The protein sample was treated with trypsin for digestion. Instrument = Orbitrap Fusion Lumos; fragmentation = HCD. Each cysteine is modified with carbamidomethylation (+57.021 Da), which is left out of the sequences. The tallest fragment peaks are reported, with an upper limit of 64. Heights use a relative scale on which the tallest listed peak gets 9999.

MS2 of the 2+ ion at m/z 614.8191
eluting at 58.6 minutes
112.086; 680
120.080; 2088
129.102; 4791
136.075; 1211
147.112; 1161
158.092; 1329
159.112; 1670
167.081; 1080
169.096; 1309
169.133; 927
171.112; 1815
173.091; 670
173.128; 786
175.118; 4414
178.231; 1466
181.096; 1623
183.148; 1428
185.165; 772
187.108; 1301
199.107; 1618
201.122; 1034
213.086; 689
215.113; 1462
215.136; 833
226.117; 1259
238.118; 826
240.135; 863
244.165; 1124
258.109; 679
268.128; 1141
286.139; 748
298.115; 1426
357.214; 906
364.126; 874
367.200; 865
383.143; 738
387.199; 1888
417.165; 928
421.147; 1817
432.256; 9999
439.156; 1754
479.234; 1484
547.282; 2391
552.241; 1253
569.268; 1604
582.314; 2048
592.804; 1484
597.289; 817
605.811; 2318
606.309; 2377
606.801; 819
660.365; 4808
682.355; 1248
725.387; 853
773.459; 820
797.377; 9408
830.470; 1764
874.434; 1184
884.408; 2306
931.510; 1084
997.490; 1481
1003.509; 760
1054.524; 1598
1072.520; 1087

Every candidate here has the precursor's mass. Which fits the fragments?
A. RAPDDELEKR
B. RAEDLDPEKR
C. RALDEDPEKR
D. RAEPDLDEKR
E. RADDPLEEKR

D.

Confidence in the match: 0.98
Peak assignments:
immonium R-NH3	112.086
y1-NH3+	158.092
y1+	175.118
internal PD	213.086
y3+	432.256
y4+	547.282
b5-NH3+	552.241
b5+	569.268
prec-H2O++	605.811
prec-NH3++	606.309
y5+	660.365
b6+	682.355
b7+	797.377
b9+	1054.524
y9+	1072.520